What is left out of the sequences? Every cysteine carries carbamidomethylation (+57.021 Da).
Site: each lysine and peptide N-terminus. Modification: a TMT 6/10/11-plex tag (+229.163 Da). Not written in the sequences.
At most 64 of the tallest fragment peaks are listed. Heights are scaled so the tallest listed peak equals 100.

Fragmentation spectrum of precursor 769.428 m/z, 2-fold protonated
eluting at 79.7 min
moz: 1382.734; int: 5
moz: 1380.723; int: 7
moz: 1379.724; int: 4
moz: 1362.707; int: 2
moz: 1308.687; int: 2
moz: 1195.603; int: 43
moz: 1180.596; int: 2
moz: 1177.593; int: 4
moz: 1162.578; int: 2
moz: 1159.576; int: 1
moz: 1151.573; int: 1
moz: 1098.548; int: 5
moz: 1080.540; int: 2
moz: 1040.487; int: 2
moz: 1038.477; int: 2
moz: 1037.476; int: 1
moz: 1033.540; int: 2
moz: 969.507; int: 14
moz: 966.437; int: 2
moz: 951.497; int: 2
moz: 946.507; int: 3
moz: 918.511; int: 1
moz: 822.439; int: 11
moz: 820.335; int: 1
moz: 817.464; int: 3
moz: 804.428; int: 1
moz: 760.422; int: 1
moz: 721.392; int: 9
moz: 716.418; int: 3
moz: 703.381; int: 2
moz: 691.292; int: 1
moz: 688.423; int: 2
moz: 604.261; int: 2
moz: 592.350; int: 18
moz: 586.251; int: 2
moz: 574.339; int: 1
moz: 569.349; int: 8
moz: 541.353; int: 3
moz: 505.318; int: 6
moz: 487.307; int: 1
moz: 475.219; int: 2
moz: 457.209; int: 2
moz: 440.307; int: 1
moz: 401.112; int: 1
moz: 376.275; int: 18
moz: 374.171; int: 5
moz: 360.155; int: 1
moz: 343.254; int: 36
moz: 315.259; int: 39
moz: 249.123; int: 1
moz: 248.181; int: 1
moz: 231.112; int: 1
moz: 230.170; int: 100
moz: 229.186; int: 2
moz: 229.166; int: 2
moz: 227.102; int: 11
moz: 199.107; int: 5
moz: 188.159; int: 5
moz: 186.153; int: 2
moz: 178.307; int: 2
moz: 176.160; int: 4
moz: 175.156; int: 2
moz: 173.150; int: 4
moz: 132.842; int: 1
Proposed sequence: LPEFTESEK
How sure: secure, 99%
Modified residues: only the fixed ones; Molecular formula: C64[13C]8H114N12[15N]2O22; Theoretical neutral mass: 1536.8441 Da; Cleavages seen: 8 of 8; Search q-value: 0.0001; Residues the ladder does not order: none
Annotation:
- 199.107: PE-CO internal
- 227.102: PE internal
- 230.170: whole tag
- 231.112: FT-H2O internal
- 249.123: FT internal
- 315.259: a1
- 343.254: b1
- 374.171: PEF internal
- 376.275: y1
- 440.307: b2
- 475.219: PEFT internal
- 487.307: y2-H2O
- 505.318: y2
- 541.353: a3
- 569.349: b3
- 574.339: y3-H2O
- 592.350: y3
- 604.261: PEFTE internal
- 688.423: a4
- 691.292: PEFTES internal
- 703.381: y4-H2O
- 716.418: b4
- 721.392: y4
- 760.422: prec-H2O²⁺
- 804.428: y5-H2O
- 817.464: b5
- 822.439: y5
- 918.511: a6
- 946.507: b6
- 951.497: y6-H2O
- 969.507: y6
- 1033.540: b7
- 1080.540: y7-H2O
- 1098.548: y7
- 1162.578: b8
- 1177.593: y8-H2O
- 1195.603: y8

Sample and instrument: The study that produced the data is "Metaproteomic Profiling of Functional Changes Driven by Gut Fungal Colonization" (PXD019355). The sample was sourced from Mus musculus. Conditions of this sample: material: jejunal tissue. Proteins were proteolysed with trypsin. How were the spectra acquired? On Orbitrap Fusion Lumos, using HCD.